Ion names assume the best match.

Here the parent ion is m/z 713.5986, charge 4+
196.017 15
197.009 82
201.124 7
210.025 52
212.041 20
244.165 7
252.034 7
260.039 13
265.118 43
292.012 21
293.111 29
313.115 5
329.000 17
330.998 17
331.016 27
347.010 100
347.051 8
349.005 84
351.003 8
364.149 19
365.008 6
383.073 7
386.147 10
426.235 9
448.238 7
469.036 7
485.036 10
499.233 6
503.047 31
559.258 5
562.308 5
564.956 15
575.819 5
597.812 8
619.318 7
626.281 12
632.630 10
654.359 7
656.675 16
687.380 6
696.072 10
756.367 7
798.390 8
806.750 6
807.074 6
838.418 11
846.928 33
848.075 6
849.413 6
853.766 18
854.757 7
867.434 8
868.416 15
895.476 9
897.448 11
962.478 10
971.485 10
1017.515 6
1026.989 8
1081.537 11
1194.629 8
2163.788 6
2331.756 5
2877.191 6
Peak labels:
687.38  y6
895.48  y8 +HA
448.24  y8^2
1081.54  y10 +AD
1194.63  y11 +L
597.81  y11^2
654.36  y12^2 +L
798.39  y14^2 +C[+57.0215]Q
846.93  y15^2 +P
564.96  y15^3
897.45  y16^2 +T
853.77  y23^3
293.11  b2 +YE
364.15  b3 +A
838.42  y15-NH3^2
962.48  y17-NH3^2
265.12  a2
386.15  internal PC[+57.0215]Q
499.23  internal PC[+57.0215]QL
Best hit: YEAAYGKQFTPC[+57.0215]QLLADHANSPNKK
Probability: 90%
Alternatives: none
Chemical formula: C126H191N35O39S
Mass error: -3.7 ppm
Share of listed intensity explained: 27%
Bonds covered: 10 of 24
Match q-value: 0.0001
From protein: Trifunctional enzyme subunit alpha, mitochondrial (HADHA, P40939)
Location: 736-760
Precursor neutral mass: 2850.365 Da
Order not shown by the fragments: Y1-E2, A4-F9, C12-Q13, A16-D17, H18-A19, N20-K25

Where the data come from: The study covers Homo sapiens and Mus musculus. Enzymatic digestion was performed using trypsin. Instrument = Q Exactive.